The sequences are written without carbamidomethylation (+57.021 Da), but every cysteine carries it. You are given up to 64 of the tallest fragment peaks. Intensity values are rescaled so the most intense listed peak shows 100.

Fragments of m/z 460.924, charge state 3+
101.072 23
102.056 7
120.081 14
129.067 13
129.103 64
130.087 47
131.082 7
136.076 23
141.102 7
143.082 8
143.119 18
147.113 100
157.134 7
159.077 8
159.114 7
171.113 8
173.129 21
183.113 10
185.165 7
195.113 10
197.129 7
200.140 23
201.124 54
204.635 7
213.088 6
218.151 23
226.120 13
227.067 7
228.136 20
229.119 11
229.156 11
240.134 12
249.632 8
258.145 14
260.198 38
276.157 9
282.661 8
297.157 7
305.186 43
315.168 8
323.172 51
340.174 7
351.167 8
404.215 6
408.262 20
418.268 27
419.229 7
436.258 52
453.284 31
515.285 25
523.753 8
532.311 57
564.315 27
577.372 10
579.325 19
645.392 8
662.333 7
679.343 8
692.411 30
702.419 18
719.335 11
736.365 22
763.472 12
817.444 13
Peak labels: 101.072 immonium Q, 129.103 y1-H2O, 130.087 y1-NH3, 131.082 internal-SA-CO, 143.119 internal-GL-CO, 147.113 y1, 159.077 internal-SA, 171.113 internal-GL, 195.113 b2, 200.140 y2-H2O, 201.124 y2-NH3, 218.151 y2, 226.120 internal-PQ, 228.136 internal-LN, 258.145 y5-NH3^2+, 297.157 internal-NLS-H2O, 305.186 y3, 315.168 internal-NLS, 323.172 b3, 408.262 a4, 418.268 y4, 419.229 b4-NH3, 436.258 b4, 515.285 y5-NH3, 532.311 y5, 564.315 b5, 645.392 y6, 679.343 b6, 702.419 y7, 719.335 b7-NH3, 736.365 b7, 817.444 y8
Peptide: PPQLQN(deam)GLNLSAK [99%]
Molecular formula: C60H101N17O20
Theoretical neutral mass: 1379.7409 Da
Matched intensity: 68%
From protein: Phosphoenolpyruvate carboxykinase, cytosolic [GTP] (PCK1, P35558)
Residues: 2-14
Measured neutral mass: 1379.750 Da

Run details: organism=Homo sapiens. Sample details: method: Q Exactive, LC-MS/MS. Digest: trypsin. Fragmentation mode: HCD.